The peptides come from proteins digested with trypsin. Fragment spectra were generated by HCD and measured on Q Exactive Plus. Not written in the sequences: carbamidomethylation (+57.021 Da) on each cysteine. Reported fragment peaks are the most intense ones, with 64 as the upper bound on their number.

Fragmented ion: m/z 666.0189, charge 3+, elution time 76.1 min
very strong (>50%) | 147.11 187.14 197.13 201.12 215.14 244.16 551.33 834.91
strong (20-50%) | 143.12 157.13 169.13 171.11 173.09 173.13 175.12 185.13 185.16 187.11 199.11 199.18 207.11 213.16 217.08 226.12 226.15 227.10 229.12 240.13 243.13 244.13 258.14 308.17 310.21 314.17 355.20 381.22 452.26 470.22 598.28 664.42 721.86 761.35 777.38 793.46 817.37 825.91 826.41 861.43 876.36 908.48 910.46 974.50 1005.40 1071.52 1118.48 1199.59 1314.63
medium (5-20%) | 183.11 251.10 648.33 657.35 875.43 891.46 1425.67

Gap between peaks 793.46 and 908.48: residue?
The residue mass of aspartate (D) is 115.03, which matches the gap of 115.02.

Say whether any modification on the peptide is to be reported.
Modifications to report: none.

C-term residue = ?
Lysine (K).

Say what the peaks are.
147.11 = y1 | 244.16 = y2 | 381.22 = y3 | 452.26 = y4 | 551.33 = y5 | 664.42 = y6 | 793.46 = y7 | 908.48 = y8 | 1199.59 = y11 | 1314.63 = y12 | 721.86 = y13^2 | 834.91 = y15^2 | 891.46 = y16^2 | 215.14 = b2 | 226.15 = y2-H2O | 777.38 = y14-H2O^2 | 825.91 = y15-H2O^2 | 826.41 = y15-NH3^2 | 197.13 = b2-H2O | 310.21 = b3-H2O | 1071.52 = b10-NH3 | 187.14 = a2 | 143.12 = internal VA-CO | 171.11 = internal VA | 185.16 = internal LV-CO | 199.11 = internal PE-CO | 213.16 = internal LV | 227.10 = internal PE | 240.13 = internal EK-H2O | 243.13 = internal EL | 244.13 = internal KD | 258.14 = internal EK | 308.17 = internal VAH | 355.20 = internal PEK | 470.22 = internal PEKD | 598.28 = internal PEKDGA

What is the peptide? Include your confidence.
LTIPEKDGAYDELVAHPK (99%)

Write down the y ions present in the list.
y1, y2, y3, y4, y5, y6, y7, y8, y11, y12, y13, y15 and y16.

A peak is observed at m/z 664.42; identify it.
It is y6 at m/z 664.42: the last 6 residues (LVAHPK), charge 1+.